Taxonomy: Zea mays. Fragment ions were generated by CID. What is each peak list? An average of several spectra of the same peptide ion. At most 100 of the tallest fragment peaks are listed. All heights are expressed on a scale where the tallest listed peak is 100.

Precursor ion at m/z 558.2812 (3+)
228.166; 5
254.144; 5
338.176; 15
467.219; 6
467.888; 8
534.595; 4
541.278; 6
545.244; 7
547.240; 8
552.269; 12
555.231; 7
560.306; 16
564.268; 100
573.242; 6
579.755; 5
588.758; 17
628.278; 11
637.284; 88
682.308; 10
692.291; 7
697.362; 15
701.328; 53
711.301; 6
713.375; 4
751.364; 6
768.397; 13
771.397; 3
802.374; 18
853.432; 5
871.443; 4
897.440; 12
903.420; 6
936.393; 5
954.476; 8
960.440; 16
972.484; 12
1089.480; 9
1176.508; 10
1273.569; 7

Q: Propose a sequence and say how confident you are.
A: ATVKPSEGTTHPEYR
Conf.: 0.99
Runners-up: none found

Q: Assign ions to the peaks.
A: y2 (338.176), y3 (467.219), y4 (564.268), y5 (701.328), y6 (802.374), y7 (903.420), y8 (960.440), y9 (1089.480), y9²⁺ (545.244), y10 (1176.508), y10²⁺ (588.758), y11 (1273.569), y11²⁺ (637.284), y12³⁺ (467.888), y14³⁺ (534.595), b7 (713.375), b9 (871.443), b10 (972.484), y4-NH3 (547.240), y10-H2O²⁺ (579.755), y11-H2O²⁺ (628.278), b3-H2O (254.144), b9-H2O (853.432), b10-H2O (954.476), p-H2O³⁺ (552.269), internal-VK (228.166), internal-PSEGTT (573.242)